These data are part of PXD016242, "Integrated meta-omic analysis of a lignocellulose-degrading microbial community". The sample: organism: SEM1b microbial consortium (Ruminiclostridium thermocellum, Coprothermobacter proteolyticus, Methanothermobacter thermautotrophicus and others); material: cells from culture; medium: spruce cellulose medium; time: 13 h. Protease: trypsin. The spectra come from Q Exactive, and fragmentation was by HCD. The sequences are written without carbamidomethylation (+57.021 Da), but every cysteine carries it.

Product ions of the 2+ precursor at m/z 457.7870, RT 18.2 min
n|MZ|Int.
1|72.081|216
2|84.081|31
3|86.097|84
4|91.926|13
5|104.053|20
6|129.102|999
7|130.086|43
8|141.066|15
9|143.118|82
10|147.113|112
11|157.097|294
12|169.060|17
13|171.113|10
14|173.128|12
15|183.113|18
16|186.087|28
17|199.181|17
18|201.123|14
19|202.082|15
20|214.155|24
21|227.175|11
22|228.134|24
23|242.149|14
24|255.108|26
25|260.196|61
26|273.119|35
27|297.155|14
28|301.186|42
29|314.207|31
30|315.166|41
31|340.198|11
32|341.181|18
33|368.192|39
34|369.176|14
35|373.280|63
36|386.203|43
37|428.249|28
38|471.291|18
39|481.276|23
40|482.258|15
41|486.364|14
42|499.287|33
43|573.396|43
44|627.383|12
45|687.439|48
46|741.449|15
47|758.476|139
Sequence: GVANSILIK
Estimated probability: 99%
Monoisotopic mass: 913.5597 Da
Error: -0.2 ppm
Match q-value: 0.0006
Observed mass: 913.559 Da
Order taken from the database: G1-V2
Identified fragments: immonium V = 72.081; immonium K-NH3 = 84.081; immonium L/I = 86.097; a2 = 129.102; y1-NH3 = 130.086; int VA-CO = 143.118; y1 = 147.113; b2 = 157.097; int VA = 171.113; int SI-CO = 173.128; int SI-H2O = 183.113; int AN = 186.087; int IL-CO = 199.181; int SI = 201.123; int NS = 202.082; int IL = 227.175; b3 = 228.134; int ANS-H2O = 255.108; y2 = 260.196; int ANS = 273.119; int NSI-H2O = 297.155; int SIL = 314.207; int NSI = 315.166; y3 = 373.280; int ANSI = 386.203; int NSIL = 428.249; y4 = 486.364; y5 = 573.396; y6 = 687.439; y7-NH3 = 741.449; y7 = 758.476